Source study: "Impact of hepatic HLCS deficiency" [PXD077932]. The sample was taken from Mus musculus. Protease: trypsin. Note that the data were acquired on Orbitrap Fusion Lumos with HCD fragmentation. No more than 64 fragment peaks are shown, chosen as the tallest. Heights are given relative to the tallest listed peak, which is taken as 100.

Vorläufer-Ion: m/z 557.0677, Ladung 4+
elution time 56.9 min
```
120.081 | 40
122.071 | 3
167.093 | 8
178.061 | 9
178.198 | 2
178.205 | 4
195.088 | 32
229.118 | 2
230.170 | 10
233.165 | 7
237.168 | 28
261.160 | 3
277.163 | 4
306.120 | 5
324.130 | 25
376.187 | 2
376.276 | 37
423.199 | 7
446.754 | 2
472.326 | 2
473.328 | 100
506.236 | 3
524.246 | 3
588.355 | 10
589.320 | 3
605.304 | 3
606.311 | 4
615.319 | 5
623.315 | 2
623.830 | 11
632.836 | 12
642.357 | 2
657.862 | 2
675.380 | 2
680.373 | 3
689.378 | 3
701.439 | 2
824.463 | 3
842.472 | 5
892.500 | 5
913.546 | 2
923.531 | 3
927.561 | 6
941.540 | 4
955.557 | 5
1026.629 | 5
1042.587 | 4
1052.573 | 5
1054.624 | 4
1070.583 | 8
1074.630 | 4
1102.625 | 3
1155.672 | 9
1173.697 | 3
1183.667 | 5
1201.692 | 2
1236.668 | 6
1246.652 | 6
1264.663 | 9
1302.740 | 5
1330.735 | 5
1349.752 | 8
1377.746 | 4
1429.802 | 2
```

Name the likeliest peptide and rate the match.
GHEVTVLRPSTSIFLDPK(+229.16)
Confidence: confident

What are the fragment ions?
473.328 is y2, 120.081 is imm F, 376.276 is y1, 195.088 is b2, 237.168 is y2++, 324.130 is b3, 632.836 is b12++, 623.830 is b12-H2O++, 588.355 is y3, 230.170 is intact tag, 1264.663 is b12, 1349.752 is a13, 167.093 is a2, 423.199 is b4, 233.165 is internal IF-CO, 1246.652 is b12-H2O, 1236.668 is a12, 892.500 is b8, 306.120 is b3-H2O, 1377.746 is b13, 680.373 is b13-H2O++, 506.236 is b5-H2O, 689.378 is b13++, 261.160 is internal IF, 605.304 is b6-H2O, 524.246 is b5, 589.320 is b11++, 701.439 is y4, 623.315 is b6, 376.187 is internal FLD, 446.754 is b8++, 229.118 is internal EV